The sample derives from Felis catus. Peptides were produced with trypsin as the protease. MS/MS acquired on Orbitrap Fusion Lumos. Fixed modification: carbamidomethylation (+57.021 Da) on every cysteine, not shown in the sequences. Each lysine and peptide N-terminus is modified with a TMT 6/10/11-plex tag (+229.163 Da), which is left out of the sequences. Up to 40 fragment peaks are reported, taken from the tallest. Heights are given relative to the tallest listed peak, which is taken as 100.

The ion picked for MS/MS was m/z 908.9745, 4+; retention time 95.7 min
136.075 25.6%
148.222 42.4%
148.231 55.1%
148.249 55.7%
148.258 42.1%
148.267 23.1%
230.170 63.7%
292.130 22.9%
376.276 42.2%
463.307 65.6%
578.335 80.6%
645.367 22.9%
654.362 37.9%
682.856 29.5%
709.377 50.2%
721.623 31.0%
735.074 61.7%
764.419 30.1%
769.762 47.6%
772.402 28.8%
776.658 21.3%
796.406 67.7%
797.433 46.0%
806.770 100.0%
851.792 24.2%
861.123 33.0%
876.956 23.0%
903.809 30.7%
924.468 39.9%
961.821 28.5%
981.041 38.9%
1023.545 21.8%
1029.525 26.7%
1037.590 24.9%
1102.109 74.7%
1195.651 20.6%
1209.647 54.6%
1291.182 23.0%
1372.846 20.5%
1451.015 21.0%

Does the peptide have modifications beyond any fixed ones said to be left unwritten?
Modifications to report: none.

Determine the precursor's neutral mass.
The calculation (m/z − 1.00728) × 4 returns 3631.869 Da.

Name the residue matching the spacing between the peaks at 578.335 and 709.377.
Delta = 131.042; match: methionine (M) (residue mass 131.040).

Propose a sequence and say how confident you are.
* TGEEDKKINEELESQYQQSMDSK (prob. 99%)

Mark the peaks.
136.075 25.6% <imm(Y)>
148.222 42.4% <n/a>
148.231 55.1% <n/a>
148.249 55.7% <n/a>
148.258 42.1% <n/a>
148.267 23.1% <n/a>
230.170 63.7% <tag ion>
292.130 22.9% <internal-QY>
376.276 42.2% <y1+>
463.307 65.6% <y2+>
578.335 80.6% <y3+>
645.367 22.9% <n/a>
654.362 37.9% <b11+++>
682.856 29.5% <n/a>
709.377 50.2% <y4+>
721.623 31.0% <n/a>
735.074 61.7% <b13+++>
764.419 30.1% <n/a>
769.762 47.6% <n/a>
772.402 28.8% <n/a>
776.658 21.3% <n/a>
796.406 67.7% <y5+>
797.433 46.0% <n/a>
806.770 100.0% <b15+++>
851.792 24.2% <n/a>
861.123 33.0% <b16+++>
876.956 23.0% <n/a>
903.809 30.7% <b17+++>
924.468 39.9% <y6+>
961.821 28.5% <n/a>
981.041 38.9% <b11++>
1023.545 21.8% <n/a>
1029.525 26.7% <n/a>
1037.590 24.9% <b12++>
1102.109 74.7% <b13++>
1195.651 20.6% <n/a>
1209.647 54.6% <b15++>
1291.182 23.0% <b16++>
1372.846 20.5% <n/a>
1451.015 21.0% <n/a>

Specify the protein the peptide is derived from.
Small acidic protein (C11orf58, A0ABI7XL62), residues 69 to 91.

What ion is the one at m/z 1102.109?
That's b13++ at m/z 1102.109, in other words the first 13 residues (TGEEDKKINEELE), charge 2+.

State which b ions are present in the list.
b11, b12, b13, b15, b16 and b17.

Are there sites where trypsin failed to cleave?
missed=2; after K6 and K7.